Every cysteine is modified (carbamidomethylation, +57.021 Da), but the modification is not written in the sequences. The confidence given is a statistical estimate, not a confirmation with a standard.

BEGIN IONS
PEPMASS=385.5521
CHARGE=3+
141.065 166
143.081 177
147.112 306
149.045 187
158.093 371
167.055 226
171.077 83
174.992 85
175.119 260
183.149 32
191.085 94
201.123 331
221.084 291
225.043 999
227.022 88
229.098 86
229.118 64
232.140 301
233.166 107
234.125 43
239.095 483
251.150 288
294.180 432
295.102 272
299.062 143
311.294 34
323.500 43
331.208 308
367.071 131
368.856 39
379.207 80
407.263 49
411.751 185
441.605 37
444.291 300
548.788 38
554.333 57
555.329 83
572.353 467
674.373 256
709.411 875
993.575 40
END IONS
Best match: NAFLHQLVGR
Confidence: very strong
Calculated mass: 1153.6356 Da
Explained intensity: 36%
Protein match: Leucine Rich Pentatricopeptide Repeat homolog (lrpr-1, A0ACB0XK33)
Position in protein: 377-386
Species: Caenorhabditis elegans
Neutral mass: 1153.634 Da
Residues the ladder does not order: N1-F3
Fragment assignments:
a2: 158.09
y1: 175.12
y2: 232.14
y3: 331.21
internal LHQ: 379.21
y7 2+: 411.75
y4: 444.29
y5-NH3: 555.33
y5: 572.35
y6: 709.41

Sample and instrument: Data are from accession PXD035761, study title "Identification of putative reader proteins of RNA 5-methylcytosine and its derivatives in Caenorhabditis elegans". The sample was obtained from Caenorhabditis elegans. Sample conditions: material: whole worm lysate, RNA bait pulldown; time: gravid adult; medium: NGM plates with E. coli HB101. Protein cleavage by trypsin. Mass spectrometer used: Q Exactive. Charge deconvolution was applied to those fragments whose charge was readable.